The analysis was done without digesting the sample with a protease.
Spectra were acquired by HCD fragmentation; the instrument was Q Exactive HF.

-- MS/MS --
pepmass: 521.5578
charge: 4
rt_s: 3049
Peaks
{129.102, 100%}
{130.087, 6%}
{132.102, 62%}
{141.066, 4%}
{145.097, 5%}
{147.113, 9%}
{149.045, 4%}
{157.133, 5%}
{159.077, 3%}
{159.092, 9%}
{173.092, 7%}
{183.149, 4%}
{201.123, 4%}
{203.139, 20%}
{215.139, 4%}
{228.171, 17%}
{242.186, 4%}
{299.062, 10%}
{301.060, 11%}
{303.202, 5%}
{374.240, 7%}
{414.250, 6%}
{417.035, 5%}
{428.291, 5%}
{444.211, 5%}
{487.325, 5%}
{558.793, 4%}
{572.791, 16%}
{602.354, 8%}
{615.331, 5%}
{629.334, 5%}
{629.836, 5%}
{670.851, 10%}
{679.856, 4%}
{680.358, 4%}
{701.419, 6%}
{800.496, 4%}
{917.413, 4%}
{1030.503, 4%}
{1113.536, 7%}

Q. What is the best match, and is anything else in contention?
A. {"ADKEIEDLKIKVVDLAGVK": 0.99}

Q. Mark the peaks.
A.
y1-18: 129.102
y1-17: 130.087
y1: 147.113
a2: 159.077
y2-18: 228.171
y3: 303.202
y4: 374.240
y12(3+): 428.291
b4: 444.211
y5: 487.325
y6: 602.354
y7: 701.419
y8: 800.496